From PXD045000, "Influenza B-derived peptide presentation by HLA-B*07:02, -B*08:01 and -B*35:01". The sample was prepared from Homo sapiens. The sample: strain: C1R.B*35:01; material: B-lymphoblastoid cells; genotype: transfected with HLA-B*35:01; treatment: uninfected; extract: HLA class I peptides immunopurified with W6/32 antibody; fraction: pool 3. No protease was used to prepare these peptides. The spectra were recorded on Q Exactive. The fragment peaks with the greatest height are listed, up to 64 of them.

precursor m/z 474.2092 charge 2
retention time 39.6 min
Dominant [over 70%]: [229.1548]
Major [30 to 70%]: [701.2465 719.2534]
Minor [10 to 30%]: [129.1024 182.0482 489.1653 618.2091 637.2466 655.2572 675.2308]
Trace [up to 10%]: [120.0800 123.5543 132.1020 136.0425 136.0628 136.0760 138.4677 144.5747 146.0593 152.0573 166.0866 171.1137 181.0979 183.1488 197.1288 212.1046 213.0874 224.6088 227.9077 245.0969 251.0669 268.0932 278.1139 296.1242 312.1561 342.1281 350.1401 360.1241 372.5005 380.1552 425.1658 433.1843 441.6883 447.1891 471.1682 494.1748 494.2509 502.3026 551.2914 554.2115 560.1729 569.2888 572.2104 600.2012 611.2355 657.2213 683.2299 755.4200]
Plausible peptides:
- M[Oxidation]PDEETPL (prob. 0.99)
Modified residues: oxidation on M1 | Calculated mass: 946.3954 Da | Precursor mass error: +8.9 ppm | Bond coverage: 6 of 7 | Protein match: Peroxisomal biogenesis factor 3 (PEX3, P56589) | Position in protein: 239-246 | Measured neutral mass: 946.404 Da | Stretches of unproven order: M1-P2
Peak assignments: y2 (229.1548), b6-H2O (701.2465), b6 (719.2534), b5 (618.2091), b4 (489.1653), b6-CH4SO (655.2572), b5-CH4SO (554.2115), int. PDE (342.1281), b3 (360.1241), b5-H2O (600.2012), int. PD (213.0874), b2-CH4SO (181.0979), y1 (132.1020), b2 (245.0969), b4-CH4SO (425.1658), b3-CH4SO (296.1242)